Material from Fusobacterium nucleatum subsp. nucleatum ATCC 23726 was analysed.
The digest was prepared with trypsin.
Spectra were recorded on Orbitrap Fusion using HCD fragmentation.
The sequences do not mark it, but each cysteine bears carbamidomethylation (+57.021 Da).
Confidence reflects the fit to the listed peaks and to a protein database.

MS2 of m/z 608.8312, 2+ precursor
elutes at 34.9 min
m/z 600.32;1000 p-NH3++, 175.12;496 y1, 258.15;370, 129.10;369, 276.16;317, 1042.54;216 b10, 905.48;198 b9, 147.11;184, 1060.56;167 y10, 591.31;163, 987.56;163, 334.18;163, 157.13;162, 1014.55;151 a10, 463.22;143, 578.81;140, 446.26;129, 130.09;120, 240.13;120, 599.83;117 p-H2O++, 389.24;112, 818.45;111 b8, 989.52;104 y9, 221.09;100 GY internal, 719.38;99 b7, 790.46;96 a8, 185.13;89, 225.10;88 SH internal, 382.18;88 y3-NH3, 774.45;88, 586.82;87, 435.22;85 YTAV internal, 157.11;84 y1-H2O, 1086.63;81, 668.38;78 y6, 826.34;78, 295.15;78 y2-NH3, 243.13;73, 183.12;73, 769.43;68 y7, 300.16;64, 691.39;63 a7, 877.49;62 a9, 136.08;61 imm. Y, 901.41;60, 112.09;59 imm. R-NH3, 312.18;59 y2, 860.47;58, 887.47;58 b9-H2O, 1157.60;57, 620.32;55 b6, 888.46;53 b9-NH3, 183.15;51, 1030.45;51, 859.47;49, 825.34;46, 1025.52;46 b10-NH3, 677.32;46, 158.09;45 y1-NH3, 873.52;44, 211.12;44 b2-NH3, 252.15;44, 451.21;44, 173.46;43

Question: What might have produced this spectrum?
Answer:
* RAGYTAVVSHR: 99%
Further peaks fit a co-eluting peptide: KVNVTLRQEK [z=2] - 147.11 is y1, 276.16 is y2, 774.45 is y6, 873.52 is y7, 987.56 is y8, 1086.63 is y9